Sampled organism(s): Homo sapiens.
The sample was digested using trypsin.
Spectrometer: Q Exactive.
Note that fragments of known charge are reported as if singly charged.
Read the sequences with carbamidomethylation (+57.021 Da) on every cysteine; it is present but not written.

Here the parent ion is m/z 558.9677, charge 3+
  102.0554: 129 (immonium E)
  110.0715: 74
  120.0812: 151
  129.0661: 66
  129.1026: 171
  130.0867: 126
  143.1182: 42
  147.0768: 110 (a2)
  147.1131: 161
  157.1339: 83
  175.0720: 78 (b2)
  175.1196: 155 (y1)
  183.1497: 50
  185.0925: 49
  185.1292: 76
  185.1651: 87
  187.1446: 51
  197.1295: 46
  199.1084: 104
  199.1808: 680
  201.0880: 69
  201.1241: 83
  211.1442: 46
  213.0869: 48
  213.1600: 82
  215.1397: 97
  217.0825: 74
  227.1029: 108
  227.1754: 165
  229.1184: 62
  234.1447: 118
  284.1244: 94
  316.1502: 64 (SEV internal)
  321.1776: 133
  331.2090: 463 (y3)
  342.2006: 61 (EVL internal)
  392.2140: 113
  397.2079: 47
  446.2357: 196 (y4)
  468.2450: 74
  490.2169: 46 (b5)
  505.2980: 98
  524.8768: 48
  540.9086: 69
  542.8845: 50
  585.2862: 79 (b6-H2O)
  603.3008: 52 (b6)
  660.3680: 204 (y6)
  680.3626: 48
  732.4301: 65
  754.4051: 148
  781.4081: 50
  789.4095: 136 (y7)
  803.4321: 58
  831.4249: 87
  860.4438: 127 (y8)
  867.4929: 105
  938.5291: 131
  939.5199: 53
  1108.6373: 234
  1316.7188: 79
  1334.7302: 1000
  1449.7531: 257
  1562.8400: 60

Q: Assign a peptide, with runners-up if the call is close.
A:
  SSSEVLVLAETLDGVR (confidence 99%)

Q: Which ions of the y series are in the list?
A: y1, y3, y4, y6, y7 and y8.

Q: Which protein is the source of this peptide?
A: 3'-5' exoribonuclease HELZ2 (HELZ2, Q9BYK8), residues 395 to 410.

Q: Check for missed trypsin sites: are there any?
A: The peptide contains none.

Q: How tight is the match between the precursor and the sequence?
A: The m/z should be 558.9685 in theory, so the error is -1.4 ppm.